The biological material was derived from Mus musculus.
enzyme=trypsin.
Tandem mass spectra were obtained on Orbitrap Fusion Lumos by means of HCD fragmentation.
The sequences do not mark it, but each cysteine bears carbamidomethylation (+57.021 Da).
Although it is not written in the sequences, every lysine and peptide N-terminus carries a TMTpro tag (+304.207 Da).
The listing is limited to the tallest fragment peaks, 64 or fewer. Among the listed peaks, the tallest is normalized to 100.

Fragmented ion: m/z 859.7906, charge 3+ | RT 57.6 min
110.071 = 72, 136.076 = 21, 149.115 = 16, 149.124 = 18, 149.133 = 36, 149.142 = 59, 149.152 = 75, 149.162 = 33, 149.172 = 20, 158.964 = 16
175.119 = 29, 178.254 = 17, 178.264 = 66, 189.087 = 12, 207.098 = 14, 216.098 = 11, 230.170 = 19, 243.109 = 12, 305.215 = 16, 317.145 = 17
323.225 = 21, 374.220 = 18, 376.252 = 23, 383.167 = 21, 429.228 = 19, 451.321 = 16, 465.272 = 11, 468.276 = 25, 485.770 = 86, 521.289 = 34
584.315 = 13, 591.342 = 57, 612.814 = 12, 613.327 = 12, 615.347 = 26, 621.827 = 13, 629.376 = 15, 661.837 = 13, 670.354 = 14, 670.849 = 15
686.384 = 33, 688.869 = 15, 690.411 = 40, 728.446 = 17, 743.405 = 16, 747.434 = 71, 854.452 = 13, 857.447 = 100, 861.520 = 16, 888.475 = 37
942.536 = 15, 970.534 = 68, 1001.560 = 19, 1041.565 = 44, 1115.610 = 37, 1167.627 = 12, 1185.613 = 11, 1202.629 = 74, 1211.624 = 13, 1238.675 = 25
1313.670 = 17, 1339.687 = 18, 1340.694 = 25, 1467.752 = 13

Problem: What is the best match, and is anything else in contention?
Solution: ASGAVGLSYGAHSNLCVNQIVR
Probability correct: 0.99
Other possibilities: none

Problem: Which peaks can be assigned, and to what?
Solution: 175.119 y1 +R, 629.376 y5, 728.446 y6 +V, 888.475 y7 +C, 1001.560 y8 +L, 1115.610 y9 +N, 1202.629 y10 +S, 1339.687 y11 +H, 670.354 y11²⁺, 1467.752 y13 +GA, 376.252 b1 +A, 591.342 b4 +SGA, 690.411 b5 +V, 747.434 b6 +G, 1167.627 b10, 1238.675 b11 +A, 1185.613 y10-NH3, 661.837 y11-NH3²⁺, 216.098 internal SGA, 110.071 immonium H, 136.076 immonium Y, 305.215 intact tag, 1340.694 y11 13C

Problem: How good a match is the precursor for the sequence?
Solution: Calculated m/z: 859.7891; error: +1.8 ppm.